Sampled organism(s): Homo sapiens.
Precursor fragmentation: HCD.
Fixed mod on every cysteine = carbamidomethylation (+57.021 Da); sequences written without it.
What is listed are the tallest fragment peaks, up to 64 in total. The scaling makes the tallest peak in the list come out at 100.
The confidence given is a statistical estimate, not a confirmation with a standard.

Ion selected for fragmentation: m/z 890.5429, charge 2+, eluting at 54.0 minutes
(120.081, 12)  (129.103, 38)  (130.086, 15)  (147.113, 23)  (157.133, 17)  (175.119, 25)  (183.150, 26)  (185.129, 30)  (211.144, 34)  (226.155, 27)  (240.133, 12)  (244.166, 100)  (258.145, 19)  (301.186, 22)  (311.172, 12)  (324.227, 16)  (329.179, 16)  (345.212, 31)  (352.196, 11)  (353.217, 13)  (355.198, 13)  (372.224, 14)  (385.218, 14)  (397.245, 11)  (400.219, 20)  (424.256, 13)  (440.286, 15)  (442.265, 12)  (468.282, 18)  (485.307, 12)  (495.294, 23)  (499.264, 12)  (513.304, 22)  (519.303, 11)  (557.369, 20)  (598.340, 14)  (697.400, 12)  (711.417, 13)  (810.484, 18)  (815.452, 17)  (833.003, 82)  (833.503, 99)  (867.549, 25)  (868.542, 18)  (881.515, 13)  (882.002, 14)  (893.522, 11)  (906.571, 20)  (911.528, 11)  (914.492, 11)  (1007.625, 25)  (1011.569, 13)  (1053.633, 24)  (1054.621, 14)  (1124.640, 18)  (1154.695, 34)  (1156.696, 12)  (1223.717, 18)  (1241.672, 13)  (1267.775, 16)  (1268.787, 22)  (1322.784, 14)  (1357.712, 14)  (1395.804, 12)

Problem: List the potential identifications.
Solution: LAASGLLFTHLVVLTPK (99%)

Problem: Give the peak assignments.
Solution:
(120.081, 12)[imm(F)]  (129.103, 38)[y1-H2O]  (130.086, 15)[y1-NH3]  (147.113, 23)[y1]  (157.133, 17)[a2]  (175.119, 25)[none]  (183.150, 26)[none]  (185.129, 30)[b2]  (211.144, 34)[none]  (226.155, 27)[y2-H2O]  (240.133, 12)[int SGL-H2O]  (244.166, 100)[y2]  (258.145, 19)[int SGL]  (301.186, 22)[none]  (311.172, 12)[none]  (324.227, 16)[none]  (329.179, 16)[int ASGL]  (345.212, 31)[y3]  (352.196, 11)[int THL]  (353.217, 13)[none]  (355.198, 13)[none]  (372.224, 14)[a5]  (385.218, 14)[none]  (397.245, 11)[none]  (400.219, 20)[b5]  (424.256, 13)[none]  (440.286, 15)[y4-H2O]  (442.265, 12)[none]  (468.282, 18)[none]  (485.307, 12)[a6]  (495.294, 23)[b6-H2O]  (499.264, 12)[int LFTH]  (513.304, 22)[b6]  (519.303, 11)[none]  (557.369, 20)[y5]  (598.340, 14)[none]  (697.400, 12)[none]  (711.417, 13)[none]  (810.484, 18)[none]  (815.452, 17)[none]  (833.003, 82)[none]  (833.503, 99)[none]  (867.549, 25)[none]  (868.542, 18)[none]  (881.515, 13)[none]  (882.002, 14)[none]  (893.522, 11)[none]  (906.571, 20)[y8]  (911.528, 11)[none]  (914.492, 11)[none]  (1007.625, 25)[y9]  (1011.569, 13)[b10]  (1053.633, 24)[none]  (1054.621, 14)[none]  (1124.640, 18)[b11]  (1154.695, 34)[y10]  (1156.696, 12)[none]  (1223.717, 18)[b12]  (1241.672, 13)[none]  (1267.775, 16)[y11]  (1268.787, 22)[y11 isotope]  (1322.784, 14)[b13]  (1357.712, 14)[none]  (1395.804, 12)[none]

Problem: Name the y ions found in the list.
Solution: y1, y2, y3, y5, y8, y9, y10 and y11.

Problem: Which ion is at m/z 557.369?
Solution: m/z 557.369 is assigned as y5, that is, the last 5 residues (VLTPK), charge 1+.

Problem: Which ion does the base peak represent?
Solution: The peak at m/z 244.166 is y2: the last 2 residues (PK), charge 1+.

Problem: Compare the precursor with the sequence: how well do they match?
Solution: m/z calculated: 890.5402. Resulting error: +3.0 ppm.